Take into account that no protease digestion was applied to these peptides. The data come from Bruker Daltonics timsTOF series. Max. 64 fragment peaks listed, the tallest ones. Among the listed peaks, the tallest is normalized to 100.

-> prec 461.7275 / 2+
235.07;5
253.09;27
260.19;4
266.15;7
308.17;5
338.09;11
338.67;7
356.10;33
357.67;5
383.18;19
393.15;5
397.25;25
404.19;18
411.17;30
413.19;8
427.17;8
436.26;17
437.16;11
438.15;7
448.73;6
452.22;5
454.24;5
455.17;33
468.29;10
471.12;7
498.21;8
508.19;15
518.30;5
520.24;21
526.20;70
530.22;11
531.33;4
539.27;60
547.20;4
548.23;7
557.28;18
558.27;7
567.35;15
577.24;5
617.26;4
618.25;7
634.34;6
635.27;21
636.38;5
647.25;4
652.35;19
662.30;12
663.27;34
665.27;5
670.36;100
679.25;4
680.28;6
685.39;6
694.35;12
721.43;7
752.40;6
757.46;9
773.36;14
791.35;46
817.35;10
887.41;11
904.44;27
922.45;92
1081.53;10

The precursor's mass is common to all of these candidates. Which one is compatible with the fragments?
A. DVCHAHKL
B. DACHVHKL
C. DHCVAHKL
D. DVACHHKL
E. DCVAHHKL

Option C. Compare the matched b and y ions: 7 for A, 5 for B, 11 for C, 5 for D and 5 for E.

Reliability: 99%
Matched peaks: 260.19 -> y2, 397.25 -> y3, 468.29 -> y4, 567.35 -> y5, 670.36 -> y6, 253.09 -> b2, 356.10 -> b3, 455.17 -> b4, 526.20 -> b5, 663.27 -> b6, 791.35 -> b7, 235.07 -> b2-H2O, 338.09 -> b3-H2O, 437.16 -> b4-H2O, 508.19 -> b5-H2O, 427.17 -> a4, 498.21 -> a5, 635.27 -> a6, 922.45 -> precursor, 266.15 -> HK internal, 308.17 -> VAH internal, 411.17 -> HCVA internal, 436.26 -> VAHK internal